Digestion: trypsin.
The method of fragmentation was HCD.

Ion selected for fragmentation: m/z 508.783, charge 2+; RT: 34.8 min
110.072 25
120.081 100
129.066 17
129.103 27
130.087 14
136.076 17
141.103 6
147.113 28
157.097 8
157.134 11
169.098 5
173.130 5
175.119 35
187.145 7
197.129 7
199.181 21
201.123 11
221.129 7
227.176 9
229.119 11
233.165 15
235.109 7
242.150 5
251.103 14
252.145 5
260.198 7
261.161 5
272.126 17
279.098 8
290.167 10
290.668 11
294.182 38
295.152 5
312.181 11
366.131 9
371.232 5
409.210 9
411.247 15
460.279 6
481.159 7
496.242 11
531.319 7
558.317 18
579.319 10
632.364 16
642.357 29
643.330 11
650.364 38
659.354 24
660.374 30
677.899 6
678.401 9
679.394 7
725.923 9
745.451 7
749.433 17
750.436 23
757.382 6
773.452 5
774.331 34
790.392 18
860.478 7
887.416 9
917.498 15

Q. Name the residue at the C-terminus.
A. That is lysine (K).

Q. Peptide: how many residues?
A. It contains 10 residues.

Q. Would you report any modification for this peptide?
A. Negative.

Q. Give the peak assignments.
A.
ion	m/z
y1+ +K	147.113
y2+ +L	260.198
y4+ +AE	460.279
y5+ +A	531.319
y6+ +T	632.364
y7+ +L	745.451
y8+ +D	860.478
y9+ +G	917.498
b2+ +VG	157.097
b3+ +D	272.126
b8+	757.382
y1-NH3+	130.087
y3-H2O+	371.232
a2+	129.103

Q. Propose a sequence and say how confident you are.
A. {"VGDLTAAELK": "99%"}

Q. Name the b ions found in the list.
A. b2, b3 and b8.